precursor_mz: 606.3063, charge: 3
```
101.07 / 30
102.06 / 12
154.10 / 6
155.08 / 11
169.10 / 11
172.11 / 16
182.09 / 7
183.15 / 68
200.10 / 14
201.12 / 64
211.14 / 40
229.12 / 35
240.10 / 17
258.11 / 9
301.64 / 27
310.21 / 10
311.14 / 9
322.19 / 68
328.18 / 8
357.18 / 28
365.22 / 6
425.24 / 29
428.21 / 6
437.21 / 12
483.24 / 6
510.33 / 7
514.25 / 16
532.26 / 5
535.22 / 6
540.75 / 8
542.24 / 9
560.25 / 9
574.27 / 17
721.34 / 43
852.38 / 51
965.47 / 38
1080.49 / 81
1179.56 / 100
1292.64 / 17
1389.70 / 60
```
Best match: VEQAPIVDIMFHDFR (0.99)
PTMs: none
Formula: C83H125N21O23S
Mass error: -0.4 ppm
Intensity explained: 88%
Fragment matches:
m/z 101.07: immonium Q
m/z 102.06: immonium E
m/z 169.10: internal AP
m/z 172.11: internal QA-28
m/z 183.15: internal PI-28
m/z 200.10: internal QA
m/z 201.12: a2
m/z 211.14: internal PI
m/z 229.12: b2
m/z 240.10: internal EQ-18
m/z 258.11: internal EQ
m/z 310.21: internal PIV
m/z 322.19: y2
m/z 357.18: b3
m/z 425.24: internal PIVD
m/z 428.21: b4
m/z 437.21: y3
m/z 483.24: y7^2+
m/z 540.75: y8^2+
m/z 574.27: y4
m/z 721.34: y5
m/z 852.38: y6
m/z 965.47: y7
m/z 1080.49: y8
m/z 1179.56: y9
m/z 1292.64: y10
m/z 1389.70: y11

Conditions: Sample from Xenopus laevis. Recorded for this sample: material: calvaria bone (frontoparietal); time: stage NF60 (metamorphic tadpole). The proteins had been digested by trypsin. The instrument used was Q Exactive HF-X. The software merged each recognised isotope cluster into one peak at charge 1.